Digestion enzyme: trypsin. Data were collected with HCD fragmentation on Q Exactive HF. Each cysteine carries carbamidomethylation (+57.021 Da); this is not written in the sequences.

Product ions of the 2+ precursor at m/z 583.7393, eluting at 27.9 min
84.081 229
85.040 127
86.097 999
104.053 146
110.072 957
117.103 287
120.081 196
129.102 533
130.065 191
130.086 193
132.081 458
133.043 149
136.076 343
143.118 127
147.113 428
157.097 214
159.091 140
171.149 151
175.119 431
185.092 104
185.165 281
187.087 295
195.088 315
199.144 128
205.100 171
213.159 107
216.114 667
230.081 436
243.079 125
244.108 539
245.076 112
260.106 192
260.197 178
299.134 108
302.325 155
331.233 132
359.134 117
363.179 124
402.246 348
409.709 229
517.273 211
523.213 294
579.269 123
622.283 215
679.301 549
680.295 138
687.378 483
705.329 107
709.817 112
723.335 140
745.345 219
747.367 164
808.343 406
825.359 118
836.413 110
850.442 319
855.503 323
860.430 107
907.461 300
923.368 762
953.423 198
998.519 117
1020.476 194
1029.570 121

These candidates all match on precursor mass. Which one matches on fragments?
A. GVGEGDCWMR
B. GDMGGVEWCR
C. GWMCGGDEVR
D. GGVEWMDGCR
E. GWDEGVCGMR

Option E. Matched fragment ions of the b and y series: 2 for A, 1 for B, 3 for C, 1 for D and 9 for E.

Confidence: 99%
Ion assignments:
175.119  y1
363.179  y3
523.213  y4
622.283  y5
679.301  y6
808.343  y7
923.368  y8
244.108  b2
359.134  b3
216.114  a2
104.053  imm. M
133.043  imm. C(cam)
159.091  imm. W